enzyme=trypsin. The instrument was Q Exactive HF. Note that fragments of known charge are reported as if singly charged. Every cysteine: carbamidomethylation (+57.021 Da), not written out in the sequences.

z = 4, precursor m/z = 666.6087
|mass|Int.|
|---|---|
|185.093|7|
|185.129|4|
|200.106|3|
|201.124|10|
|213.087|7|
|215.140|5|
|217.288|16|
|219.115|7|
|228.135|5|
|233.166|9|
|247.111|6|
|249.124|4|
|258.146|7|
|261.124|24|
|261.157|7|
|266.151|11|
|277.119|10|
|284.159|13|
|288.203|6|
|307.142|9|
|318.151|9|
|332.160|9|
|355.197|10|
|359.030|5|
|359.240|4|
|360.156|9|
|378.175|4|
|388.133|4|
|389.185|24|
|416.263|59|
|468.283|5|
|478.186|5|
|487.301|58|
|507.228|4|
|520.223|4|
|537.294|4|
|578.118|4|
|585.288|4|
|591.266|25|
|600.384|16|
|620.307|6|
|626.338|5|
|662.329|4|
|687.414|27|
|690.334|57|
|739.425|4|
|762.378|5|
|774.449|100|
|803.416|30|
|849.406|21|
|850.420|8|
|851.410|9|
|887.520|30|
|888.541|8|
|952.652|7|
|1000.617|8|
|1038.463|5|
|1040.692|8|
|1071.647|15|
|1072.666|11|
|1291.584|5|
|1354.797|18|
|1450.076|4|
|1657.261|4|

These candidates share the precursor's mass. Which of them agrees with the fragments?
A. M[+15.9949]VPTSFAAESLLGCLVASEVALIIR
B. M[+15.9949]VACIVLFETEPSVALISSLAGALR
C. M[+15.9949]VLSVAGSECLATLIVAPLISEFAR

B. The b and y ion matches total 2 for A, 17 for B and 1 for C.

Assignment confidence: 0.99
Interpreted peaks: 774.449 y8, 416.263 y4, 487.301 y5, 690.334 b6, 887.520 y9, 803.416 b7, 687.414 y7, 591.266 b5, 1354.797 y14, 600.384 y6, 1071.647 y11, 284.159 int PSV, 266.151 int PSV-H2O, 277.119 int FE, 201.124 int IS, 355.197 int PSVA, 318.151 b3, 1000.617 y10, 219.115 a2, 185.093 int PS, 258.146 int SVA, 247.111 b2, 288.203 y2, 468.283 int PSVAL, 478.186 b4, 626.338 b6-CH4SO, 185.129 int AL, 359.240 y3, 249.124 int FE-CO